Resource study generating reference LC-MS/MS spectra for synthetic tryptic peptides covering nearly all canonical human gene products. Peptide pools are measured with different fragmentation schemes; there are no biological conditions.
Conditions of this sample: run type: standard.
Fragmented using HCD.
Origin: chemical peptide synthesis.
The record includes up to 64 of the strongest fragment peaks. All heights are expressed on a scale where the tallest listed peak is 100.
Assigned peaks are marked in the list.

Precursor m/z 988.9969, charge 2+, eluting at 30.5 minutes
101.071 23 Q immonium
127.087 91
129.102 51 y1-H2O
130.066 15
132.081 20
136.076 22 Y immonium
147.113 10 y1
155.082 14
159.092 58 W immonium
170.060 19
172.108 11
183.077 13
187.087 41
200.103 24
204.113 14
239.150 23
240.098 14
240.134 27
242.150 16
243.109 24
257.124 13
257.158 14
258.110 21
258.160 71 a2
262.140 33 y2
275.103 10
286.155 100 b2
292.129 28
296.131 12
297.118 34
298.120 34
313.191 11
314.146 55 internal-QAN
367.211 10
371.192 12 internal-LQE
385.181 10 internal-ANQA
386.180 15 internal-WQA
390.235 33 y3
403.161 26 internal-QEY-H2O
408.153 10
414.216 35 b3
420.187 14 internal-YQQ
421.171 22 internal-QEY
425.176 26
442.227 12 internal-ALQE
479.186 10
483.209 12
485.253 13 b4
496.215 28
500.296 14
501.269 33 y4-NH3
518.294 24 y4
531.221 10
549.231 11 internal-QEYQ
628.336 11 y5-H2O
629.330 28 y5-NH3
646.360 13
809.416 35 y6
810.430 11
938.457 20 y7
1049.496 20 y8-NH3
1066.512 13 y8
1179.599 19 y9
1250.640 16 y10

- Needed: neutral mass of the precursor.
  1975.979 Da [(m/z − 1.00728) × 2].

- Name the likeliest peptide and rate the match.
  - VWQANQALQEYQQKDK (confident, 98%)

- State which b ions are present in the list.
  b2, b3 and b4.

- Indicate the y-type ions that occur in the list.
  y1, y2, y3, y4, y6, y7, y8, y9 and y10.

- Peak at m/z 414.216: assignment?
  That peak, m/z 414.216, is b3: the first 3 residues (VWQ), charge 1+.

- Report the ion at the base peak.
  At m/z 286.155: b2, corresponding to the first 2 residues (VW), charge 1+.